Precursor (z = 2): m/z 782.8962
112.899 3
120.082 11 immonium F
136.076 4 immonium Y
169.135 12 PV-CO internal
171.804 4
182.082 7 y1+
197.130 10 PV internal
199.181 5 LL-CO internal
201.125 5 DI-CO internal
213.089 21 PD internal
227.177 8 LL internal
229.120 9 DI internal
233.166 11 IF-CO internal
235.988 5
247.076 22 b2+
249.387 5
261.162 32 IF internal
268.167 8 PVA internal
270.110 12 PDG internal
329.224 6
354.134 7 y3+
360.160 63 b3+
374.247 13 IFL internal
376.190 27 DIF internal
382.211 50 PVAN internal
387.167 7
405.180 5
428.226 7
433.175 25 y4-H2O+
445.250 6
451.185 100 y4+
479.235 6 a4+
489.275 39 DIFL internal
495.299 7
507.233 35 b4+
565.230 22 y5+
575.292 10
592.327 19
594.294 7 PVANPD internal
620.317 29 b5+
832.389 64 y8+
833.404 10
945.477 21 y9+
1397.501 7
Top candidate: MDIFLLPVANPDGY
Estimated confidence: 0.99
PTMs: none; Elemental formula: C73H109N15O21S; Matched intensity: 87%; Bond coverage: 9 of 13; Species: Homo sapiens

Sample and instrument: The sample under study is from Homo sapiens. Fragmentation: HCD.